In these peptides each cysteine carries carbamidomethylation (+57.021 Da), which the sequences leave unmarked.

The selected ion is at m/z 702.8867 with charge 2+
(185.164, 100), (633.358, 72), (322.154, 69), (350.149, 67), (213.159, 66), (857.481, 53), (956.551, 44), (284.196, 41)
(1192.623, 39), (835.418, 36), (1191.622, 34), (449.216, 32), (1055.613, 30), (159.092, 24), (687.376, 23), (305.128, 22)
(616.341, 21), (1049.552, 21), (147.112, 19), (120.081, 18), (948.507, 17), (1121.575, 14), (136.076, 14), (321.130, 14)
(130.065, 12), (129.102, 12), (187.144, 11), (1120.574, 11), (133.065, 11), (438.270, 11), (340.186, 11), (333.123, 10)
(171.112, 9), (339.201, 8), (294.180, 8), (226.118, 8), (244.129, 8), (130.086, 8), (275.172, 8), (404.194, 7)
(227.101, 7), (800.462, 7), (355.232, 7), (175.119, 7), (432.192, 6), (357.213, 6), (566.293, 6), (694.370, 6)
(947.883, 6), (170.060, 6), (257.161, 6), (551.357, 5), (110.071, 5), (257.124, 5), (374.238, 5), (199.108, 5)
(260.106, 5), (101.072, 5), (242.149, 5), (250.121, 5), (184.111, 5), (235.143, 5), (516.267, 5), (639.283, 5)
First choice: WYVVGLAGNAVQK
Conf.: secure, 99%
Theoretical neutral mass: 1403.7561 Da
Bonds covered: 9 of 12
Peaks accounted for: Q immonium at 101.072, y1-H2O at 129.102, y1-NH3 at 130.086, Y immonium at 136.076, y1 at 147.112, W immonium at 159.092, int GLA at 242.149, y2-H2O at 257.161, y2 at 275.172, a2 at 322.154, b2 at 350.149, y3-NH3 at 357.213, y3 at 374.238, b3 at 449.216, y6 at 616.341, y7 at 687.376, prec-NH3^2 at 694.370, y8 at 800.462, y9 at 857.481, y10 at 956.551, y11 at 1055.613

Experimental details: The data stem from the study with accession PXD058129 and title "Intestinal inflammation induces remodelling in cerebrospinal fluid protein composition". Biological source: Mus musculus. Sample details: material: cerebrospinal fluid; extract: ENRICH-iST bead enrichment. The digestion used trypsin. The measurements were made on Q Exactive.